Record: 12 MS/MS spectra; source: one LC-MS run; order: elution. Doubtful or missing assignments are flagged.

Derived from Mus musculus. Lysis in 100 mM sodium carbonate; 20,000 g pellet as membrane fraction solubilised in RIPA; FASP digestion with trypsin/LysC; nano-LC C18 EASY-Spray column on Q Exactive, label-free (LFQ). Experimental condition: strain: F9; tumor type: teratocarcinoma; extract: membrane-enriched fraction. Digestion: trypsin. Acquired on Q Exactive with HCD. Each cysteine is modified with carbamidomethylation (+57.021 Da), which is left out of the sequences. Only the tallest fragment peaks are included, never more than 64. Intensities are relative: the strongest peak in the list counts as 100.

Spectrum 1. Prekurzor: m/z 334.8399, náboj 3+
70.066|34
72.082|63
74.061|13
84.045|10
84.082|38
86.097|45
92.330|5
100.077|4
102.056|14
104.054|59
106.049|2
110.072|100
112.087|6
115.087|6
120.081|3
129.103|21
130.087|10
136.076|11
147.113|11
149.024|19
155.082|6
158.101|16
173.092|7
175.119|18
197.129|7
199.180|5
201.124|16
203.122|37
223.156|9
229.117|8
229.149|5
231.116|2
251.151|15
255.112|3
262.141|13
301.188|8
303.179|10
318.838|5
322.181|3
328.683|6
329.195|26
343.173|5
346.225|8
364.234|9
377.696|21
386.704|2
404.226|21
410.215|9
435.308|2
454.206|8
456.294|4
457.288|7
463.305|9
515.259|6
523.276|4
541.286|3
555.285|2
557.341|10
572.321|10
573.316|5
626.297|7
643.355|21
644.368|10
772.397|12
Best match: MVEADRPGK (confident)
Theoretical neutral mass: 1001.4964 Da
Bonds covered: 6 of 8
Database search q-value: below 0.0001
Neutral mass: 1001.498 Da
Fragment matches:
70.066 imm(P)
72.082 imm(V)
74.061 y1²⁺
84.045 imm(E-H2O)
84.082 imm(K-NH3)
102.056 imm(E)
104.054 imm(M)
112.087 imm(R-NH3)
129.103 y1-H2O
130.087 y1-NH3
147.113 y1
203.122 a2
229.149 y4²⁺
231.116 b2
301.188 y3
322.181 y6²⁺
343.173 internal-ADR
377.696 y7-H2O²⁺
386.704 y7²⁺
457.288 y4
555.285 y5-NH3
572.321 y5
643.355 y6
772.397 y7

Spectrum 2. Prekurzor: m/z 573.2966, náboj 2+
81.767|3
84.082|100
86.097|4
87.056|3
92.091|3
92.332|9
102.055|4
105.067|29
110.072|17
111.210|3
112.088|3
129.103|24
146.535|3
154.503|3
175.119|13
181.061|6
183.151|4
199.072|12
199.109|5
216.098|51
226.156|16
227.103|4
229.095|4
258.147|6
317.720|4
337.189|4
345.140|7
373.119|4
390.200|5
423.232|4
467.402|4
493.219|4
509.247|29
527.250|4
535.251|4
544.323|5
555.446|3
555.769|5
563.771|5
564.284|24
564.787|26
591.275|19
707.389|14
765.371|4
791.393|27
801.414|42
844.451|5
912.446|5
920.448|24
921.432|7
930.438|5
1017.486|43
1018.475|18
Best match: KPEGSLETER (fairly confident)
Theoretical neutral mass: 1144.5724 Da
Bonds covered: 4 of 9
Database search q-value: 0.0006
Taxon: Mus musculus
Neutral mass: 1144.579 Da
Fragment matches:
84.082 imm(K-NH3)
86.097 imm(L/I)
102.055 imm(E)
112.088 imm(R-NH3)
175.119 y1
226.156 b2
258.147 internal-GSL
337.189 b3-H2O
509.247 y9²⁺
564.284 p-H2O²⁺
564.787 p-NH3²⁺
791.393 y7
1017.486 y9
Likely also present: SQEPISNDQK (2+, m/z 573.28): b2 216.098, b3 345.140, y3 390.200, y5 591.275, y7 801.414

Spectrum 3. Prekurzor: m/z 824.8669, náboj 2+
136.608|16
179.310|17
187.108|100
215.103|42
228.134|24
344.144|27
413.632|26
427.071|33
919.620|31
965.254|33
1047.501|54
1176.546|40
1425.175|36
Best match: DVEEEDDTGGINLDK (fairly confident)
Theoretical neutral mass: 1647.7112 Da
Bonds covered: 4 of 14
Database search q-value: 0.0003
Taxon: Mus musculus
Neutral mass: 1647.719 Da
Fragment matches:
187.108 a2
215.103 b2
228.134 internal-IN
344.144 b3
1047.501 y10
1176.546 y11

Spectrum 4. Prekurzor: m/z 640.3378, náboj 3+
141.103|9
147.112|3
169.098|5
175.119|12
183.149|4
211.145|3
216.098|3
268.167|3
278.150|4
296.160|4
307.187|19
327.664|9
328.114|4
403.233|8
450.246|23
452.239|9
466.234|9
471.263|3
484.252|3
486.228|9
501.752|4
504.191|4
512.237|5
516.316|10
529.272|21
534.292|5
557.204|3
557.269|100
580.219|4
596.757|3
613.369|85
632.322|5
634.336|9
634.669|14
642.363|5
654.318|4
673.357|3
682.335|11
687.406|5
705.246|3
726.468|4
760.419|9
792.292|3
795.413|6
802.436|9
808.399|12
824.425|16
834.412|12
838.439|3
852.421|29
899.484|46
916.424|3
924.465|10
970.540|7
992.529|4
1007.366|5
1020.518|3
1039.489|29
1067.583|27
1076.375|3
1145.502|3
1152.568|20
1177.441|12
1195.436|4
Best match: REEAAPPTPAPDDLAQLK (fairly confident)
Theoretical neutral mass: 1917.9796 Da
Bonds covered: 8 of 17
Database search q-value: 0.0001
Taxon: Mus musculus
Neutral mass: 1917.992 Da
Fragment matches:
141.103 internal-AP-CO
147.112 y1
169.098 internal-AP
278.150 internal-PPT-H2O
296.160 internal-PPT
327.664 b6²⁺
328.114 internal-PDD
450.246 y8²⁺
466.234 b9-H2O²⁺
486.228 b4
501.752 b10-H2O²⁺
512.237 internal-PDDLA
529.272 a5
534.292 y10²⁺
557.269 b5
634.336 p-H2O³⁺
634.669 p-NH3³⁺
654.318 b6
673.357 y13-NH3²⁺
687.406 y6
802.436 y7
824.425 a8
834.412 b8-H2O
852.421 b8
899.484 y8
1020.518 b10
1067.583 y10
Likely also present: SQSSHSYDDSTLPLIDR (3+, m/z 640.97): y1 175.119, b2 216.098, y3 403.233, y4 516.316, y5 613.369, b9 1007.366

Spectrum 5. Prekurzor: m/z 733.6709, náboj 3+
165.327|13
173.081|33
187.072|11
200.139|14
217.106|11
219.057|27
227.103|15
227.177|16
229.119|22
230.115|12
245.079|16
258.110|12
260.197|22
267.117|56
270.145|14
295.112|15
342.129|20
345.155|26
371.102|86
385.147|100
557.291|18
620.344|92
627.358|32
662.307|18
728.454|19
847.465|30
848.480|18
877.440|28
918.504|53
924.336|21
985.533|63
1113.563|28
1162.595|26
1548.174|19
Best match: MYGSPEDGSIDEANLSCILK (fairly confident)
Theoretical neutral mass: 2197.9871 Da
Bonds covered: 7 of 19
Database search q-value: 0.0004
Taxon: Mus musculus
Neutral mass: 2197.991 Da
Fragment matches:
260.197 y2
267.117 a2
295.112 b2
342.129 internal-PED
620.344 y5
847.465 y7
918.504 y8
924.336 b9
1162.595 y10

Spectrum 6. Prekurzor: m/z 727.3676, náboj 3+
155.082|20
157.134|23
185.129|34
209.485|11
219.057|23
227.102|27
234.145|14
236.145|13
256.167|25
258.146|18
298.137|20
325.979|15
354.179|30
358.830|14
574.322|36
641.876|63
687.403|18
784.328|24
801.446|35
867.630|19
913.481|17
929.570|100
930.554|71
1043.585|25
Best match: ALALANSDSMYIENLEAVQK (fairly confident)
Theoretical neutral mass: 2179.0831 Da
Bonds covered: 6 of 19
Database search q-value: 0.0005
Taxon: Mus musculus
Neutral mass: 2179.081 Da
Fragment matches:
157.134 a2
185.129 b2
256.167 b3
258.146 y2-NH3
574.322 y5
687.403 y6
801.446 y7
1043.585 y9

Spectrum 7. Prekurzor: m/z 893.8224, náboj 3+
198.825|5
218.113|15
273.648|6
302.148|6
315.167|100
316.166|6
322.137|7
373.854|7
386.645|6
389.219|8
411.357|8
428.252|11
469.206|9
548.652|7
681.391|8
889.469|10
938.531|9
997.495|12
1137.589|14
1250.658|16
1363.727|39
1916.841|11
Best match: ATFLQISQIPQENSAIKEPGVLPAQ (fairly confident)
Theoretical neutral mass: 2678.4279 Da
Bonds covered: 6 of 24
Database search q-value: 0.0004
Taxon: Mus musculus
Neutral mass: 2678.445 Da
Fragment matches:
218.113 y2
302.148 b3-H2O
315.167 y3
389.219 internal-FLQ
428.252 y4
469.206 internal-PQEN
681.391 y7
889.469 b8
938.531 y9

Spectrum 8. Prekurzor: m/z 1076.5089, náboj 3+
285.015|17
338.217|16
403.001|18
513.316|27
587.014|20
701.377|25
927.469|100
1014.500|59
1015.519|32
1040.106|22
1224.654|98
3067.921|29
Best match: SESAAVELEPGLEPSSCMEPISPEGMPGIAR (tentative)
Neutral mass: 3226.505 Da
Fragment matches:
513.316 y5
701.377 y7
927.469 y9
1014.500 y10
1224.654 y12

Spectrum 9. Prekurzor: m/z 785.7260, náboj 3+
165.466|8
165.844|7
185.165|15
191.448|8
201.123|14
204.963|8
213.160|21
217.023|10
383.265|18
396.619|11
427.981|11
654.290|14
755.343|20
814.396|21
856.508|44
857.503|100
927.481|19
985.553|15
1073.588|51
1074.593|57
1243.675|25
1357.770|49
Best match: TPSETLGQILFGEQVTSCPYK (tentative)
Neutral mass: 2354.156 Da
Fragment matches:
654.290 y5
755.343 y6
814.396 b8
927.481 b9

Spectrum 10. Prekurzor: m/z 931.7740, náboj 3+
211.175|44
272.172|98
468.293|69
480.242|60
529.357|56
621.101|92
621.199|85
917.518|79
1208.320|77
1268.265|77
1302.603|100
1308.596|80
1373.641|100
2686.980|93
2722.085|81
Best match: GTLSVMDQFAQEIATCSSNNGNPVPR (tentative)
Neutral mass: 2792.300 Da
Fragment matches:
272.172 y2
468.293 y4
1302.603 y12
1373.641 y13

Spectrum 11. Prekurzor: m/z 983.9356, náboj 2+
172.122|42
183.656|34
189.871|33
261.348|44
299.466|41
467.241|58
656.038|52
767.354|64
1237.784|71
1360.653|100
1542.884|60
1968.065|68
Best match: FSDQEFEVAFLCSMEK (tentative)
Neutral mass: 1965.857 Da
Fragment matches:
767.354 y6
1360.653 y11

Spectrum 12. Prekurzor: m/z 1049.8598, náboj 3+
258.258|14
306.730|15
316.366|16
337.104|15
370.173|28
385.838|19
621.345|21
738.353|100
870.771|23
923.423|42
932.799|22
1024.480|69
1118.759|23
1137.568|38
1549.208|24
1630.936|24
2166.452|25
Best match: SNPAIQAAIDLTAGAAGGTACVLTGQPFDTMK (tentative)
Neutral mass: 3146.558 Da
Fragment matches:
370.173 b4
738.353 y6
923.423 y8
1024.480 y9
1137.568 y10